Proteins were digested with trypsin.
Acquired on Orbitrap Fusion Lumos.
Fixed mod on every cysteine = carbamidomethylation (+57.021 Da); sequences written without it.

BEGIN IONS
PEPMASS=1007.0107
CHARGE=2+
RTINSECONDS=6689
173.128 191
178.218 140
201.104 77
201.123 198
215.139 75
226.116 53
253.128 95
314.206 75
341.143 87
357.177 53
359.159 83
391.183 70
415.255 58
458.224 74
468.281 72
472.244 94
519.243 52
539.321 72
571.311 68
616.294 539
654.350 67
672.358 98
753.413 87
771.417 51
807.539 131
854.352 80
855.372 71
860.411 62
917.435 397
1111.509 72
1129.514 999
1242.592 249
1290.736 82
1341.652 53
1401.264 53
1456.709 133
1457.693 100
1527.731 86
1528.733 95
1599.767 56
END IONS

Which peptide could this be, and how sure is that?
TVLTAADVLPDGPFPQDEK
Certainty: 99%
Also possible: n/a

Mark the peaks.
  173.128 a2
  201.123 b2
  215.139 internal LT
  226.116 internal PQ
  314.206 b3
  341.143 internal PQD
  357.177 internal AADV
  391.183 y3
  415.255 b4
  468.281 b5-H2O
  519.243 y4
  539.321 b6-H2O
  616.294 y5
  654.350 b7-H2O
  672.358 b7
  753.413 b8-H2O
  771.417 b8
  860.411 y7
  917.435 y8
  1111.509 y10-H2O
  1129.514 y10
  1242.592 y11
  1341.652 y12
  1456.709 y13
  1527.731 y14
  1528.733 y14 isotope

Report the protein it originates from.
Coiled-coil domain-containing protein 134 (CCDC134, Q9H6E4), residues 82 to 100.